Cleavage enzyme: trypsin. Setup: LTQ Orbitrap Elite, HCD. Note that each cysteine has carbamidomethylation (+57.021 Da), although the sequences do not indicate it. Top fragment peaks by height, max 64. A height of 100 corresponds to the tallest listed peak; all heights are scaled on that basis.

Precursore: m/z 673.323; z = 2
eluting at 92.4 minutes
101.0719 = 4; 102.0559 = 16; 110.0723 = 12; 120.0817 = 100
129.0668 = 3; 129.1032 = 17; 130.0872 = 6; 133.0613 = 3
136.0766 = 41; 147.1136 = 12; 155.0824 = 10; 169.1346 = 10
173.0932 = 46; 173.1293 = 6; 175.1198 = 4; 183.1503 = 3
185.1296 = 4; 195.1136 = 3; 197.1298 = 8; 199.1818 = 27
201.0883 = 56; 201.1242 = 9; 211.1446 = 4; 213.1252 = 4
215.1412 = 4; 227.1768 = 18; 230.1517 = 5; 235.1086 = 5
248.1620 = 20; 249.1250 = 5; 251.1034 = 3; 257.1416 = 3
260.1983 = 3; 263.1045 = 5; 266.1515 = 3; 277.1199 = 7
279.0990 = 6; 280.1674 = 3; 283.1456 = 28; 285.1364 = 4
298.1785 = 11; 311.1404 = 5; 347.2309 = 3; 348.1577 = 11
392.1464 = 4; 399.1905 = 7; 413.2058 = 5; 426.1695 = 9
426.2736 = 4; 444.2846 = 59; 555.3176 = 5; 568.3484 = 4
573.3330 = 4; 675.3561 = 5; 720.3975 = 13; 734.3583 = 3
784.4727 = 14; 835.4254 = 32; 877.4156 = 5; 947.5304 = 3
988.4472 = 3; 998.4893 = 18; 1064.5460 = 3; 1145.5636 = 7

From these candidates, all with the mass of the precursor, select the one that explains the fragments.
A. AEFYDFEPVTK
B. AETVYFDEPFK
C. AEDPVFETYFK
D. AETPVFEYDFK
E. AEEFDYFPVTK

Candidate A, AEFYDFEPVTK.

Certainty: very high
Fragment annotation: immonium E (102.0559), immonium F (120.0817), y_1-H2O (129.1032), y_1-NH3 (130.0872), immonium Y (136.0766), y_1 (147.1136), internal-PV-CO (169.1346), a_2 (173.0932), internal-VT-CO (173.1293), internal-PV (197.1298), b_2 (201.0883), internal-VT (201.1242), y_2-H2O (230.1517), internal-DF-CO (235.1086), y_2 (248.1620), internal-EF-CO (249.1250), internal-YD-CO (251.1034), internal-DF (263.1045), internal-EF (277.1199), internal-YD (279.0990), internal-PVT-H2O (280.1674), internal-FY-CO (283.1456), internal-PVT (298.1785), internal-FY (311.1404), y_3 (347.2309), b_3 (348.1577), internal-DFE (392.1464), internal-FYD (426.1695), y_4-H2O (426.2736), y_4 (444.2846), y_5-H2O (555.3176), y_5 (573.3330), y_6 (720.3975), y_7 (835.4254), y_8 (998.4893), y_9 (1145.5636)